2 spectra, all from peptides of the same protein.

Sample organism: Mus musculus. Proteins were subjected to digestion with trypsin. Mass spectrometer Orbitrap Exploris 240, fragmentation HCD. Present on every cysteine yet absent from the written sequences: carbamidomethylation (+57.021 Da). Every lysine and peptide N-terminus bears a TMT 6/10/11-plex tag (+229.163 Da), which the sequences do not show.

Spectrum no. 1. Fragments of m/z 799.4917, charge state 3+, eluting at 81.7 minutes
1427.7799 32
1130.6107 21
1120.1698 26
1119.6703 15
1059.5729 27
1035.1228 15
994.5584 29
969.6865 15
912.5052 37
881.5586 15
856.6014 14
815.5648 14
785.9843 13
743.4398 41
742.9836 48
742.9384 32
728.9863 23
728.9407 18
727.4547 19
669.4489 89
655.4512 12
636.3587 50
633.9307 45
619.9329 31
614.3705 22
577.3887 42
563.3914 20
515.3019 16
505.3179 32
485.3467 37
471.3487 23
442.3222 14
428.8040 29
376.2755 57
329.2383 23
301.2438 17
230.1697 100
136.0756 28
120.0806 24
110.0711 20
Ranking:
- VLGKLPSLAFLYMEK (prob. 99%)
Ion assignments: 230.17 (whole tag); 669.45 (b(9)(2+)); 376.28 (y(1)); 636.36 (y(3)); 742.98 (b(10)(2+)); 633.93 (b(8)(2+)); 577.39 (b(7)(2+)); 912.51 (y(5)); 485.35 (b(5)(2+)); 505.32 (y(2)); 1427.78 (y(10)); 428.80 (b(4)(2+)); 136.08 (imm. Y); 1059.57 (y(6)); 120.08 (imm. F); 471.35 (a(3)); 329.24 (b(1)); 1130.61 (y(7)); 301.24 (a(1)); 969.69 (b(5)); 442.32 (b(2)); 856.60 (b(4))

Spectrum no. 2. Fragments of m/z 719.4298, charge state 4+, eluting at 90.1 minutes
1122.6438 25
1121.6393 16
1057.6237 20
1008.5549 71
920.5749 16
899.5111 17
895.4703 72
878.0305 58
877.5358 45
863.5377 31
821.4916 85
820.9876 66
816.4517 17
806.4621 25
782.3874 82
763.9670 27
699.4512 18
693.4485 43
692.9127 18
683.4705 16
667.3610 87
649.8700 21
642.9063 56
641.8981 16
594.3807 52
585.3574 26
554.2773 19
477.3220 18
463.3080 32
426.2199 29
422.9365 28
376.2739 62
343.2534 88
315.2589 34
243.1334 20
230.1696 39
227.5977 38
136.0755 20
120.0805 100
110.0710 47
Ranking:
- IPPGVFSKLENLLLLDLQHNR (prob. 99%)
Ion assignments: 120.08 (imm. F); 343.25 (b(1)); 667.36 (y(5)); 821.49 (b(11)(2+) M+1); 782.39 (y(6)); 895.47 (y(7)); 1008.55 (y(8)); 820.99 (b(11)(2+)); 878.03 (b(12)(2+) M+1); 642.91 (b(8)(2+)); 594.38 (b(4)); 110.07 (imm. H); 877.54 (b(12)(2+)); 693.45 (b(5)); 230.17 (whole tag); 315.26 (a(1)); 426.22 (y(3)); 763.97 (b(10)(2+)); 243.13 (internal LE); 554.28 (y(4)); 699.45 (b(9)(2+)); 1121.64 (y(9))

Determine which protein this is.
Prolargin (Prelp, Q9JK53).

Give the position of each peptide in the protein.
VLGKLPSLAFLYMEK (141-155), IPPGVFSKLENLLLLDLQHNR (182-202).

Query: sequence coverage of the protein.
10% of the sequence (36 out of 378 residues).